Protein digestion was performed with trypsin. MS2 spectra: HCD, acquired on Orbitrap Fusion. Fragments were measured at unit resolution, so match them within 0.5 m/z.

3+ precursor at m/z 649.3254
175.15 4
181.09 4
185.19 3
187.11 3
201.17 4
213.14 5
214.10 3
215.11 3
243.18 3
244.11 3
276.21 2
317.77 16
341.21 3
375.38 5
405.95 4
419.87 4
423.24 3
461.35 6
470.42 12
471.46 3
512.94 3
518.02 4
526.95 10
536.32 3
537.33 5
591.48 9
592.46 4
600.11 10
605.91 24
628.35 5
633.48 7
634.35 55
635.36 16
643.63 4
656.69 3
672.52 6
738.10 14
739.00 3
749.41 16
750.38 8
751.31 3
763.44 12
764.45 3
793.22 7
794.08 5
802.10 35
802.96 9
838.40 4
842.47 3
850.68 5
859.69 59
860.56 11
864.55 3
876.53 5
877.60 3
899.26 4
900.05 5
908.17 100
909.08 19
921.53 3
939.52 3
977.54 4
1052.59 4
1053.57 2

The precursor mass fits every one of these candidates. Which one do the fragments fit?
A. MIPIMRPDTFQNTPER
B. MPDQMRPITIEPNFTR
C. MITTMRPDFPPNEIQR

B fits best. b and y ions with a match: 5 for A, 16 for B and 3 for C.

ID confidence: confident, 99%
Matched peaks: [(908.17, "y15++"), (859.69, "y14++"), (634.35, "y5"), (802.10, "y13++"), (605.91, "y15+++"), (317.77, "y5++"), (635.36, "y5 isotope"), (738.10, "y12++"), (763.44, "y6"), (526.95, "b9-H2O++"), (672.52, "y11++"), (537.33, "y4"), (876.53, "y7"), (175.15, "y1"), (838.40, "b7-H2O"), (201.17, "a2"), (977.54, "y8"), (764.45, "y6 isotope"), (877.60, "y7 isotope"), (423.24, "y3"), (276.21, "y2")]